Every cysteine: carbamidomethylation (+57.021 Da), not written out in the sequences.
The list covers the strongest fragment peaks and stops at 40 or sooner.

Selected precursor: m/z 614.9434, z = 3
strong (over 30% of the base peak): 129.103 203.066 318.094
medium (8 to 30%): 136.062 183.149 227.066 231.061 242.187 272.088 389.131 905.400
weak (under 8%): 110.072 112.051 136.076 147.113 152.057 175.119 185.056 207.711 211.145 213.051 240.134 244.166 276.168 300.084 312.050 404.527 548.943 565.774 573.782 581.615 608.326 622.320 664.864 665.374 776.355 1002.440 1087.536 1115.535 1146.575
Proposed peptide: LKETYRPEEPLADS[+79.9663]D (probable)
Modified residues: phosphorylation on S14 | Molecular formula: C76H120N19O32P | Precursor error: -0.0 ppm | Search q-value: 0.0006 | Organism: Neurospora crassa | Neutral mass: 1841.808 Da | Residues the ladder does not order: L1-K2, E3-E9, L11-D15
Labelled peaks: imm Y at 136.076, y2-H3PO4 at 203.066, b2 at 242.187, y3-H3PO4 at 318.094, y4-H3PO4 at 389.131, b9(2+) at 573.782, b10(2+) at 622.320, b9 at 1146.575

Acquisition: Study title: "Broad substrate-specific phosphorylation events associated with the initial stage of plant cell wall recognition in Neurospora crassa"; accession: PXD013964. This sample is of Neurospora crassa origin. Sample details: strain: FGSC 2489; genotype: wild type; medium: Vogel's salts, pre-grown on 2% sucrose; treatment: D-galacturonic acid + L-rhamnose; dose: 1 mM each; time: 2 minute; extract: IMAC phosphopeptide enrichment. The sample was digested using trypsin. MS used: Q Exactive.